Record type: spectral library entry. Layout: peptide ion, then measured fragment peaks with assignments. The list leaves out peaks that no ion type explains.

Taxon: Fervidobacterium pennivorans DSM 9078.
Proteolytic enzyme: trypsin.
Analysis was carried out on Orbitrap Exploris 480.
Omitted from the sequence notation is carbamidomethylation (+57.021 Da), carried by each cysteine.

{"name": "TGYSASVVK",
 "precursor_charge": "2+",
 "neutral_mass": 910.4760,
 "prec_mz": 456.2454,
 "peakList": {"129.102": [80, "y1-H2O+"],"130.087": [15, "y1-NH3+"],"131.081": [22, "a2+"],"136.076": [100, "imm Y"],"147.113": [21, "y1+"],"159.076": [24, "b2+"],"187.108": [3, "SV internal"],"193.097": [6, "GY-CO internal"],"221.093": [6, "GY internal"],"223.107": [3, "YS-CO internal"],"228.171": [3, "y2-H2O+"],"246.110": [3, "SAS internal"],"246.182": [14, "y2+"],"251.103": [4, "YS internal"],"304.130": [5, "b3-H2O+"],"322.139": [3, "b3+"],"345.176": [7, "SASV internal"],"391.163": [3, "b4-H2O+"],"432.283": [7, "y4+"],"503.321": [8, "y5+"],"590.352": [37, "y6+"],"753.417": [17, "y7+"],"810.434": [16, "y8+"]}}
Probability: 99%